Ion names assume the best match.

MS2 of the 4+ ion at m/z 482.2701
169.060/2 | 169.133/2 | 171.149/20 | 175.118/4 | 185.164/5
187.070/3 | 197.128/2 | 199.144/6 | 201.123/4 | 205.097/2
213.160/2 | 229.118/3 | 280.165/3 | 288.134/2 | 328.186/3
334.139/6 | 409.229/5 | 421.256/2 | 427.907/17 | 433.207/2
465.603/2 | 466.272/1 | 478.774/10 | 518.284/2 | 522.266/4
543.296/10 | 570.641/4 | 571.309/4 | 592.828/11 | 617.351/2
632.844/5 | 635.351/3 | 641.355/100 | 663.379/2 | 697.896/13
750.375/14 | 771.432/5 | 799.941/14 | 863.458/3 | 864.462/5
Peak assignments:
- 169.060: internal EG-H2O
- 169.133: internal PV-CO
- 171.149: a2
- 175.118: y1
- 187.070: internal EG
- 197.128: internal PV
- 199.144: b2
- 201.123: internal VE-CO
- 205.097: internal GF
- 229.118: internal VE
- 328.186: b3
- 334.139: internal EGF
- 421.256: y3
- 427.907: y10+++
- 433.207: internal VEGF
- 465.603: y11+++
- 478.774: y7++
- 543.296: y8++
- 592.828: y9++
- 632.844: y10-NH3++
- 641.355: y10++
- 663.379: y5
- 697.896: y11++
- 771.432: y12++
- 799.941: y13++
- 864.462: y14++
Sequences that fit:
1. VVEGFLPVEHRIEFVR (confident, 99%)
Chemical formula: C90H140N24O23; Calculated mass: 1925.0523 Da; Explained intensity: 83%; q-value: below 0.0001; Protein match: UDP-N-acetylmuramoylalanine--D-glutamate ligase (murD, A0AA41FBP1); Position in protein: 306-321; Species: Enterocloster citroniae; Residues whose order the peaks leave open: H10-R11, I12-E13, F14-V15

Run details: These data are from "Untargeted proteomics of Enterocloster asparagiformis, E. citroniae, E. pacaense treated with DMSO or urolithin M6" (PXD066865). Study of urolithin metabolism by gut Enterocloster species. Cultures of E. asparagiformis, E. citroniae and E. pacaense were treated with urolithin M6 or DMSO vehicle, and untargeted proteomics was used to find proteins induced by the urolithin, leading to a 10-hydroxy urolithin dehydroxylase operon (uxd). The sample: material: cell lysate; treatment: vehicle (DMSO); time: 4 h. Proteins were proteolysed with trypsin. Instrument used: Orbitrap Fusion.